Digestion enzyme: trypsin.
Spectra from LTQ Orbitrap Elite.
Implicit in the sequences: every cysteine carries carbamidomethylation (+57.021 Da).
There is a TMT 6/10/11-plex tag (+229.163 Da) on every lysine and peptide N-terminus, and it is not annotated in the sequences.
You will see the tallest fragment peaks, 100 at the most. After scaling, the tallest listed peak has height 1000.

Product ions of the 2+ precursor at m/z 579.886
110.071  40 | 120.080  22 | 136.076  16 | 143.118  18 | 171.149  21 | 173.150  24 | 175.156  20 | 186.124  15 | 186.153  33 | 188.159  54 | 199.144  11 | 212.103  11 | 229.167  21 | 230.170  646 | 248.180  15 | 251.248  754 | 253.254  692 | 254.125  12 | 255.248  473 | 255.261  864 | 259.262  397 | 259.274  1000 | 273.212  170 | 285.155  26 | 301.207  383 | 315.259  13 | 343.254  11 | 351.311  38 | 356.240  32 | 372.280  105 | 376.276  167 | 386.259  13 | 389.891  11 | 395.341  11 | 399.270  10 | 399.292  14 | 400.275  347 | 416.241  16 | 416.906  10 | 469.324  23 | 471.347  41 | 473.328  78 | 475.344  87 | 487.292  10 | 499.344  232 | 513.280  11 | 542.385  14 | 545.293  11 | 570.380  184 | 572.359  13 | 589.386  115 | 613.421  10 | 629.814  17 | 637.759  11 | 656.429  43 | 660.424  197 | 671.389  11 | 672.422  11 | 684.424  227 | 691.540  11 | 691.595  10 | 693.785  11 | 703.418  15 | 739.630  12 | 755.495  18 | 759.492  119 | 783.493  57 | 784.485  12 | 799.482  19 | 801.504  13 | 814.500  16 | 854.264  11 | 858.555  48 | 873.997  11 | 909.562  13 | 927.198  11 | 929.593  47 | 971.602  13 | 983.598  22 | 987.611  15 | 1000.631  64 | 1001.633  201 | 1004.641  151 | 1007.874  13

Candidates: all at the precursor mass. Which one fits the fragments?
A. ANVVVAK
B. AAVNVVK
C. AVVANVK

C - AVVANVK. Per candidate, the matched b and y ions number 4 for A, 6 for B and 12 for C.

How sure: confident, 99%
Ions assigned:
ion	m/z
tag ion	230.17
a(1)	273.21
internal VAN	285.16
b(1)	301.21
a(2)	372.28
y(1)	376.28
b(2)	400.28
a(3)	471.35
y(2)	475.34
b(3)	499.34
a(4)	542.39
b(4)	570.38
y(3)-NH3	572.36
y(3)	589.39
a(5)	656.43
y(4)	660.42
b(5)	684.42
a(6)	755.50
y(5)	759.49
b(6)	783.49
y(6)	858.56